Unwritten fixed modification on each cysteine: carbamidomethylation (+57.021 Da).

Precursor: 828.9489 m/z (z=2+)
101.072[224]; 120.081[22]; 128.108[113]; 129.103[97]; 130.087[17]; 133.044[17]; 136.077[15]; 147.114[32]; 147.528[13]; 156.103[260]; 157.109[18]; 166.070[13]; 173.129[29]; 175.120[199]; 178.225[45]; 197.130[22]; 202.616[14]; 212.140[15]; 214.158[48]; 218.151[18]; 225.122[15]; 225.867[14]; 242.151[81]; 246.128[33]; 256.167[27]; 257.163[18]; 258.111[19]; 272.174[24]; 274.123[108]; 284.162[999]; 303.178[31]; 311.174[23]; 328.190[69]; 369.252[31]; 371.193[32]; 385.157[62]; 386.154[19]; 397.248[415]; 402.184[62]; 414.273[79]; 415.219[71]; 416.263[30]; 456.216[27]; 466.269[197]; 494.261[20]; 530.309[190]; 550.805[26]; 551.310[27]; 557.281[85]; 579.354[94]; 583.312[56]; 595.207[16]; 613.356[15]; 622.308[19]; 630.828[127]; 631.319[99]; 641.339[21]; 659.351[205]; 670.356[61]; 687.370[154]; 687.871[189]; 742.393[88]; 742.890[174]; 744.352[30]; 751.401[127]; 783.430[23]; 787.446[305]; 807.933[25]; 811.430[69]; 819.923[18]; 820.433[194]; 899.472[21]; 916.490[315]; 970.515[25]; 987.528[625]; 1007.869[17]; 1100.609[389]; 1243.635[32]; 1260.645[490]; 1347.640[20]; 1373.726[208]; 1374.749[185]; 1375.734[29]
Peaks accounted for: 175.12 is y1 | 303.18 is y2 | 416.26 is y3 | 530.31 is y4 | 659.35 is y5 | 787.45 is y6 | 916.49 is y7 | 987.53 is y8 | 494.26 is y8 2+ | 1100.61 is y9 | 550.81 is y9 2+ | 1260.65 is y10 | 630.83 is y10 2+ | 1373.73 is y11 | 687.37 is y11 2+ | 751.40 is y12 2+ | 156.10 is b1 | 284.16 is b2 | 397.25 is b3 | 557.28 is b4 | 670.36 is b5 | 157.11 is y1-H2O | 641.34 is y5-H2O | 899.47 is y7-NH3 | 970.52 is y8-NH3 | 622.31 is y10-NH3 2+ | 742.39 is y12-H2O 2+ | 742.89 is y12-NH3 2+ | 128.11 is a1 | 256.17 is a2 | 369.25 is a3 | 820.43 is parent-NH3 2+ | 214.16 is QL-CO internal | 242.15 is QL internal | 246.13 is LC-CO internal | 274.12 is LC internal | 402.18 is QLC internal | 101.07 is Q immonium | 133.04 is C(cam) immonium | 551.31 is y9 2+ iso1 | 631.32 is y10 2+ iso1 | 687.87 is y11 2+ iso1 | 1374.75 is y11 iso1 | 1375.73 is y11 iso2
Suggested sequence: (ac)-LQLCLAEKENLQR
Chance of being right: 90%
Modified residues: acetylation on the N-terminus
Elemental formula: C70H121N21O23S
Theoretical neutral mass: 1655.8665 Da
Precursor mass error: +10.1 ppm
Share of listed intensity explained: 83%
Measured neutral mass: 1655.883 Da
Order not shown by the fragments: none

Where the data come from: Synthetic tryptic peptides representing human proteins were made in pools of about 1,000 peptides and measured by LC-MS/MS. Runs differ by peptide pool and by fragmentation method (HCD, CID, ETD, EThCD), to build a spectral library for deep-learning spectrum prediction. Instrument: Orbitrap Fusion ETD, HCD. These are synthetic peptides, not a digest.